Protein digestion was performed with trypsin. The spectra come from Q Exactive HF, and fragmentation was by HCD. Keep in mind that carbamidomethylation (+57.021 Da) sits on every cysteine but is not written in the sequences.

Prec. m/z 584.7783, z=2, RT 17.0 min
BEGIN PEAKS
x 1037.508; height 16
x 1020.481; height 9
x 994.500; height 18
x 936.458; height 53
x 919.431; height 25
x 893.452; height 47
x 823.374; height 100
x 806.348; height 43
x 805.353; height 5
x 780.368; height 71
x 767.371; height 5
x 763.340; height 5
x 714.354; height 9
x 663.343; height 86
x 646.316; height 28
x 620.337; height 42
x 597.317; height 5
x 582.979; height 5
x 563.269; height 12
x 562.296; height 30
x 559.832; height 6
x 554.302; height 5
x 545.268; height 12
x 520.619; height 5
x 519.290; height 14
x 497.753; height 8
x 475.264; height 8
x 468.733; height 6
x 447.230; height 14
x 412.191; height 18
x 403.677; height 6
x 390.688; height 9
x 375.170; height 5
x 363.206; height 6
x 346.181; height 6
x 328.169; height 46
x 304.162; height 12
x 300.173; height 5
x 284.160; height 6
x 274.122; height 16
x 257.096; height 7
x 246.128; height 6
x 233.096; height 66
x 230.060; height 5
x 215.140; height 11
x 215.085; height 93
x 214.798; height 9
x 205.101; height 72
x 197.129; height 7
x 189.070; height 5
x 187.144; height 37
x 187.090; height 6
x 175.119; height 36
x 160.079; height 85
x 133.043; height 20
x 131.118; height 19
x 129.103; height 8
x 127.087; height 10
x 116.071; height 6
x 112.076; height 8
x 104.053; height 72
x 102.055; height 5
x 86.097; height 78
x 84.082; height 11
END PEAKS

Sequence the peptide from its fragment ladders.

Precursor m/z 584.7783 at 2+ works out to 1167.542 Da neutral mass.

y series, read from the C-terminus, beginning at water plus a proton (19.018):
y1 175.119: +156.101 = R
y2 304.162: +129.043 = E
y3 475.264: +171.102 = K(+43.01)
y4 562.296: +87.032 = S
y5 663.343: +101.047 = T
y6 823.374: +160.031 = C(+57.02)
y7 936.458: +113.084 = L/I
y8 1037.508: +101.050 = T
What remains between the final y ion and the whole peptide (MH+)? 131.04 = M

b-ion ladder, read starting at the N-terminus, from a single proton (1.007):
b2 233.096: +232.089 = a gap consistent with M + T
b3 346.181: +113.085 = L/I

The match is the peptide MTLCTSK[+43.0058]ER. Its calculated mass is 1167.538 Da. These steps cannot tell L from I.

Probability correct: 0.85
Assignments: 86.097 Imm-L/I, 102.055 Imm-E, 104.053 Imm-M, 133.043 Imm-C(cam), 175.119 y1, 187.144 int(TL-28), 197.129 int(TL-18), 205.101 a2, 215.085 b2-18, 215.140 int(TL), 233.096 b2, 246.128 int(LC-28), 274.122 int(LC), 304.162 y2, 328.169 b3-18, 346.181 b3, 375.170 int(TLC), 403.677 y6-17^2, 412.191 y6^2, 468.733 y7^2, 475.264 y3, 545.268 y4-17, 562.296 y4, 646.316 y5-17, 663.343 y5, 806.348 y6-17, 823.374 y6, 919.431 y7-17, 936.458 y7, 1020.481 y8-17, 1037.508 y8